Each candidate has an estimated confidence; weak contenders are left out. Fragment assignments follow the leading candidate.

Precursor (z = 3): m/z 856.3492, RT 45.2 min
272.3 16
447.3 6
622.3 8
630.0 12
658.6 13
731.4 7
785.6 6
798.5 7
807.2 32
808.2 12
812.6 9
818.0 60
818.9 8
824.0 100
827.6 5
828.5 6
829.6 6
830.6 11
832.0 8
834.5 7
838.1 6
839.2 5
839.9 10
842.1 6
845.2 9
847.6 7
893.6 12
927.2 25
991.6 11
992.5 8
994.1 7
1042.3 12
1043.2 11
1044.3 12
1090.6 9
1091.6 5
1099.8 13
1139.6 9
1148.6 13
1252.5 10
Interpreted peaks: 893.6 = y8, 447.3 = y8++, 630.0 = y11++, 658.6 = y12++, 927.2 = y17++, 991.6 = y18++, 829.6 = b9, 1252.5 = b12, 812.6 = b9-NH3, 1042.3 = b21-H3PO4++, 272.3 = y2 or b3, 1099.8 = b22-H3PO4++ or y21-H3PO4++, 1139.6 = b22-H2O++ or y21-H2O++, 1148.6 = y21++ or b22++, 824.0 = p-H3PO4+++
Interpretation: VDGSNLEGGS(ph)QQGPST(ph)PPNTPDPR (possible, 40%); or VDGSNLEGGS(ph)QQGPS(ph)TPPNTPDPR (unlikely, 20%); or VDGS(ph)NLEGGSQQGPST(ph)PPNTPDPR (unlikely, 15%); or VDGS(ph)NLEGGSQQGPS(ph)TPPNTPDPR (unlikely, 10%)
Taxon: Mus musculus

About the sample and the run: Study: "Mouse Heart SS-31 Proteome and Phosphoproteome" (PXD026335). The specimen is from Mus musculus. Sample details: material: heart; extract: phosphopeptide enrichment (Fe-IMAC); method: LTQ Orbitrap Velos, CID ion trap MS/MS. Peptides were produced with trypsin as the protease. Dissociation method: CID. Fragment m/z values are accurate only to about 0.5.